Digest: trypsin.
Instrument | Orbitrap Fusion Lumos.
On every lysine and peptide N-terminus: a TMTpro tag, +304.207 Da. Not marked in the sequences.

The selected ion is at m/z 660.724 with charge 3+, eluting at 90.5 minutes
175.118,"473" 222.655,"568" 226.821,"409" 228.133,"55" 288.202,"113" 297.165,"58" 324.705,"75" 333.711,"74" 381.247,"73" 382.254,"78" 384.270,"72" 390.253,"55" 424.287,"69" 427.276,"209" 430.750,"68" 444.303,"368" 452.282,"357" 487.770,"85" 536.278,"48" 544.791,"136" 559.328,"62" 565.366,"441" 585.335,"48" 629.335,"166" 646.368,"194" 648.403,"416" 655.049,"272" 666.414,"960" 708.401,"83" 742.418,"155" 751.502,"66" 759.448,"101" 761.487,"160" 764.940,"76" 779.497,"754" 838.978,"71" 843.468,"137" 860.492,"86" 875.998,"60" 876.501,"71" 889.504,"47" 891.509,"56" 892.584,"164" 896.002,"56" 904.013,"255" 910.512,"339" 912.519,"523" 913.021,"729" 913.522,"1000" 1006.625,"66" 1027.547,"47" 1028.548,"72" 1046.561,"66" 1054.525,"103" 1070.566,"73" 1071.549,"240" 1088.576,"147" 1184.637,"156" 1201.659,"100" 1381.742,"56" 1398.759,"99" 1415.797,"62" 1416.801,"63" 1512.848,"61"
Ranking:
#1 FITIINNTLSDIRR	very strong
Elemental formula: C82[13C]7H151N23[15N]2O25; Explained intensity: 62%; Bonds covered: 12 of 13; Measured neutral mass: 1979.150 Da; Residues the ladder does not order: I12-R13
Explained peaks:
666.414 b3
779.497 b4
222.655 y3²⁺
175.118 y1
565.366 b2
648.403 b3-H2O
444.303 y3
452.282 b1
655.049 prec-NH3³⁺
1071.549 y9-NH3
427.276 y3-NH3
646.368 y5
629.335 y5-NH3
892.584 b5
761.487 b4-H2O
1184.637 y10-NH3
742.418 y6-NH3
1088.576 y9
843.468 y7-NH3
544.791 y9²⁺
759.448 y6
1201.659 y10
1398.759 y12-NH3
860.492 y7
487.770 y8²⁺
708.401 y12²⁺
764.940 y13²⁺
1070.566 y9-H2O
424.287 a1
430.750 y7²⁺
1006.625 b6
751.502 a4
1416.801 y12 13C
559.328 y4
1415.797 y12
228.133 int. IN
536.278 y9-NH3²⁺